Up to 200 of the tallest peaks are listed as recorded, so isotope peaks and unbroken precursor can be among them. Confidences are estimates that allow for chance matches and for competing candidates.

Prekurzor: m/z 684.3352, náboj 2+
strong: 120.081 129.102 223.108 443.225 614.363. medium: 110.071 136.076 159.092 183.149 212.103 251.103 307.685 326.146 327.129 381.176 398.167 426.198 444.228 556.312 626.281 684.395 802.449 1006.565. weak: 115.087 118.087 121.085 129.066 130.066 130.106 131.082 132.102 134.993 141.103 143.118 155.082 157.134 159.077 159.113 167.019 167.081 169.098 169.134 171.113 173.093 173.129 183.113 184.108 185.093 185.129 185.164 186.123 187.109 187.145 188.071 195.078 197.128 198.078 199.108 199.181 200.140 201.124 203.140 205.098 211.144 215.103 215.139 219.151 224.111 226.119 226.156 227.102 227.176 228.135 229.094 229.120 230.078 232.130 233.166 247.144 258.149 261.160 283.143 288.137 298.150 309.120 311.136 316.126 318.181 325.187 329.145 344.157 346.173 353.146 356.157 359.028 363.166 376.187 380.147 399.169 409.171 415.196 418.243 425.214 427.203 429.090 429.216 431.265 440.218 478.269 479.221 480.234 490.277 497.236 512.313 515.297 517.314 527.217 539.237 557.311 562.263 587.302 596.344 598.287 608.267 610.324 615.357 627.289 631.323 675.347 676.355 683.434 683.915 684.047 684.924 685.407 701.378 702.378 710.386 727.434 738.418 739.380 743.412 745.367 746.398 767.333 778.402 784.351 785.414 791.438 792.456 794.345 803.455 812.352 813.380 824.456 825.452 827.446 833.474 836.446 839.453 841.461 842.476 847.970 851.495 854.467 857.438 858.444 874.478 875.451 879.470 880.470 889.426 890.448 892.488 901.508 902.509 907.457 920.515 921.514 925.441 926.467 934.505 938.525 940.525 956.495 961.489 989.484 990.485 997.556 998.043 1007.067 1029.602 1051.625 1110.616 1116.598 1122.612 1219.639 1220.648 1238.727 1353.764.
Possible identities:
- SYFVEWIPNNV: 99%
Formula: C66H90N14O18
Theoretical neutral mass: 1366.6558 Da
Mass error: +0.1 ppm
Share of listed intensity explained: 36%
Backbone bonds with an ion: 9 of 10
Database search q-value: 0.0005
Annotated peaks: 443.225 (y4), 120.081 (imm. F), 223.108 (a2), 251.103 (b2), 136.076 (imm. Y), 398.167 (b3), 326.146 (internal PNN), 556.312 (y5), 426.198 (y4-NH3), 159.092 (imm. W), 444.228 (y4 13C), 626.281 (b5), 608.267 (b5-H2O), 812.352 (b6), 376.187 (internal FVE), 232.130 (y2), 497.236 (b4), 562.263 (internal FVEW), 415.196 (internal VEW), 346.173 (y3), 329.145 (y3-NH3), 215.103 (y2-NH3), 425.214 (y4-H2O), 925.441 (b7), 794.345 (b6-H2O), 598.287 (a5), 557.311 (y5 13C), 325.187 (internal IPN), 121.085 (imm. F 13C), 479.221 (b4-H2O), 399.169 (b3 13C), 224.111 (a2 13C), 118.087 (y1), 427.203 (y4-NH3 13C), 429.216 (internal EWI), 627.289 (b5 13C)

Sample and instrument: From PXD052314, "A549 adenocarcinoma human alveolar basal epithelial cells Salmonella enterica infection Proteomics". The study covers Escherichia coli and Homo sapiens. Experimental condition: strain: A549; material: cells. The peptides were not produced by a protease digestion step. The fragmentation method was HCD, and the measurements were made on Orbitrap Exploris 480.